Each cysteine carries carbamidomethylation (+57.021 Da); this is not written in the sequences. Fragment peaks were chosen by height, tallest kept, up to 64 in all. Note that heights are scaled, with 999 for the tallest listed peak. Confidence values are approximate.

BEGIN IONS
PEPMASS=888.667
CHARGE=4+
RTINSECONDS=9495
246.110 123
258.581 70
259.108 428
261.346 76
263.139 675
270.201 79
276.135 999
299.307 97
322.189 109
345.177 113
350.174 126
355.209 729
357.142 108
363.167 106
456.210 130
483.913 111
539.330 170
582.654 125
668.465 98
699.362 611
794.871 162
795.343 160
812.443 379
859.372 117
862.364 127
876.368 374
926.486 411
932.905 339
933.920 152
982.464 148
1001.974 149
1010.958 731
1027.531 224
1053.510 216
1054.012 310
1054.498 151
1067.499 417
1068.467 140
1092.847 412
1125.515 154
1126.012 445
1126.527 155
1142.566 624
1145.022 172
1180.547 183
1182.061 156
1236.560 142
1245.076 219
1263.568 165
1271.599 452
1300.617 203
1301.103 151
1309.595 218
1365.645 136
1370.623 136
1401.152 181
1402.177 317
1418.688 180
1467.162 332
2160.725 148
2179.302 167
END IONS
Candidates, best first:
- FQSSAVMALQEASEAYLVGLFEDTNLCAIHAK, carrying a calcium ion in place of two protons (+37.947 Da) at an undetermined site 0.90
Measured neutral mass: 3550.639 Da
Fragment annotation: 246.110 [int SSA], 259.108 [b2-NH3], 276.135 [b2], 322.189 [int AIH], 345.177 [int SSAV], 355.209 [y3], 363.167 [b3], 539.330 [y5], 699.362 [y6], 812.443 [y7], 926.486 [y8], 1027.531 [y9], 1092.847 [y30(3+)], 1142.566 [y10], 1145.022 [y20(2+)], 1180.547 [y21(2+)], 1236.560 [y22-NH3(2+)], 1245.076 [y22(2+)], 1271.599 [y11], 1365.645 [y24(2+)], 1401.152 [y25(2+)], 1418.688 [y12]

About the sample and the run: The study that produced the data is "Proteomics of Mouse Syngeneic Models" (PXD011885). Species of origin: Mus musculus. The sample: strain: F9; tumor type: teratocarcinoma; extract: membrane-enriched fraction. Protein digestion was performed with trypsin. Run on Q Exactive, fragmented with HCD.